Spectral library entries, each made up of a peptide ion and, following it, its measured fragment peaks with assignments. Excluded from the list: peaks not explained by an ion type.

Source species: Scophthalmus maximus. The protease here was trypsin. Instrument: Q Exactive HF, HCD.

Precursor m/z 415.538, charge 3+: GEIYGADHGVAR
110.07[11] <immonium H>
129.07[7] <int. GA>
136.08[50] <immonium Y>
159.08[48] <a2+>
175.12[14] <y1+>
187.07[42] <b2+>
221.09[11] <int. YG>
246.16[5] <y2+>
249.16[26] <int. IY-CO>
270.16[22] <y5++>
277.15[5] <int. IY>
300.16[5] <b3+>
327.67[11] <y6++>
334.18[3] <int. IYG>
345.23[6] <y3+>
363.19[13] <y7++>
382.69[6] <y8-H2O++>
383.18[6] <y8-NH3++>
391.70[97] <y8++>
402.25[32] <y4+>
407.16[5] <int. YGAD>
464.22[8] <y9-H2O++>
473.23[100] <y9++>
529.77[16] <y10++>
539.30[33] <y5+>
654.33[15] <y6+>
725.37[7] <y7+>
782.39[43] <y8+>
945.45[12] <y9+>
Estimated probability: 0.99

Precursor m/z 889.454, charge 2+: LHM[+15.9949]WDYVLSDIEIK
110.07[49] <immonium H>
129.10[46] <y1-H2O+>
130.09[19] <y1-NH3+>
136.08[43] <immonium Y>
147.11[40] <y1+>
159.09[27] <immonium W>
173.13[10] <int. LS-CO>
201.12[14] <int. LS>
223.15[18] <a2+>
251.15[100] <b2+>
260.20[27] <y2+>
334.19[10] <b3-CH4SO+>
398.19[30] <b3+>
502.33[12] <y4+>
686.34[11] <b11-H2O++>
704.38[19] <y6+>
817.47[21] <y7+>
832.91[29] <y13++>
862.36[10] <b6+>
880.44[18] <parent-H2O++>
961.44[15] <b7+>
1074.53[16] <b8+>
1194.63[25] <y10+>
1380.71[29] <y11+>
1463.75[32] <y12-CH4SO+>
1527.77[43] <y12+>
Estimated probability: 0.90